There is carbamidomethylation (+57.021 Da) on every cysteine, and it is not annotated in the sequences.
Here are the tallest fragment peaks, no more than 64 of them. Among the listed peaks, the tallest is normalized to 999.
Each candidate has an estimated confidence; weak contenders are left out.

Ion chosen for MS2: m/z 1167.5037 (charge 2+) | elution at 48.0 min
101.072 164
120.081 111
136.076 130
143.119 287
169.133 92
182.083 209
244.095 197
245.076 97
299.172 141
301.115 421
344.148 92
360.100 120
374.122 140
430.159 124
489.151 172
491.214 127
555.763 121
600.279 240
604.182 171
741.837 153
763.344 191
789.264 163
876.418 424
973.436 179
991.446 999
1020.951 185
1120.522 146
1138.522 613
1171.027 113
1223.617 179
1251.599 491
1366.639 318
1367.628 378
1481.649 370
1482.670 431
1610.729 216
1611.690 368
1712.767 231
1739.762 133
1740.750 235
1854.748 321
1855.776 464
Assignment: EAQRDYLDFLDDEEDQGIY (0.99)
Modified residues: none
Precursor mass error: -1.8 ppm
Matched intensity: 66%
Protein match: DNA replication licensing factor MCM3 (MCM3, P25205)
Location: 14-32
Taxon: Homo sapiens
Fragment matches: 182.083 -> y1, 600.279 -> b5, 763.344 -> b6, 876.418 -> b7, 991.446 -> b8, 1138.522 -> b9, 1251.599 -> b10, 1366.639 -> b11, 1481.649 -> b12, 1610.729 -> b13, 1739.762 -> b14, 1854.748 -> b15, 973.436 -> b8-18, 1120.522 -> b9-18, 1223.617 -> a10, 244.095 -> DQ internal, 245.076 -> DE internal, 299.172 -> QGI internal, 301.115 -> DQG internal, 344.148 -> LDD internal, 374.122 -> DEE internal, 430.159 -> EDQG internal, 489.151 -> DDEE internal, 491.214 -> DFLD internal, 101.072 -> immonium Q, 120.081 -> immonium F, 136.076 -> immonium Y

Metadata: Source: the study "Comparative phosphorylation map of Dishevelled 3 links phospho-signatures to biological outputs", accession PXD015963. The biological material was derived from Homo sapiens. Sample conditions: strain: HEK293T; material: cells, anti-FLAG immunoprecipitate (DVL3 gel band); genotype: FLAG-DVL3 overexpression; treatment: PKCδ co-expression; extract: TiO2 phosphopeptide enrichment. Peptides were produced with trypsin as the protease. Tandem mass spectra were obtained on LTQ Orbitrap Elite by means of HCD fragmentation.